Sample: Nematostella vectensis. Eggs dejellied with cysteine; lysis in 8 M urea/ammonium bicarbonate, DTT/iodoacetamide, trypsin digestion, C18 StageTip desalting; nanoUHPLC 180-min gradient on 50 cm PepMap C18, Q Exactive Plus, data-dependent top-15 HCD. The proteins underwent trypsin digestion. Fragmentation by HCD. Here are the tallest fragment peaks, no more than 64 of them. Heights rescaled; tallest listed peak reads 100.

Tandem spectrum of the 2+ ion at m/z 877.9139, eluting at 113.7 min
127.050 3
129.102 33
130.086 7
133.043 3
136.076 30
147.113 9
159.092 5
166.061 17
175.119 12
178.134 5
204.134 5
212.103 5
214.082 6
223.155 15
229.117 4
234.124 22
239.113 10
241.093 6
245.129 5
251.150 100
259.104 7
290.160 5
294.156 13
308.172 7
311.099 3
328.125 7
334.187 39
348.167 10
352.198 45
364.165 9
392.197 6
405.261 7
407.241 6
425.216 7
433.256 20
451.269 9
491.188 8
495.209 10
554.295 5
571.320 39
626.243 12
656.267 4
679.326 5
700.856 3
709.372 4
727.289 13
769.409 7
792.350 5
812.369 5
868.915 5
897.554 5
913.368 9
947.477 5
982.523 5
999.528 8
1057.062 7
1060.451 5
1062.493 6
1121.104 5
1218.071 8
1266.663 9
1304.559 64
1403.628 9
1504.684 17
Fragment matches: y1-H2O = 129.102, y1-NH3 = 130.086, imm C(cam) = 133.043, y1 = 147.113, imm W = 159.092, y2 = 204.134, a2 = 223.155, internal HT = 239.113, internal PF = 245.129, b2 = 251.150, b3-H2O = 334.187, b3 = 352.198, y3 = 364.165, internal PFF = 392.197, b4-H2O = 433.256, b4 = 451.269, y4 = 495.209, y5 = 626.243, internal PFFWT = 679.326, y6 = 727.289, y13-H2O++ = 812.369, precursor-H2O++ = 868.915, y7 = 913.368, y8 = 1060.451, y10 = 1304.559, y11 = 1403.628, y12 = 1504.684
Best match: LHTVPFFWTMMC(+57.02)GK 0.99
PTMs: carbamidomethylation on C12
Monoisotopic mass: 1753.8143 Da
Precursor error: -0.6 ppm
Intensity explained: 60%
Cleavages seen: 11 of 13
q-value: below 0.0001
Taxon: Nematostella vectensis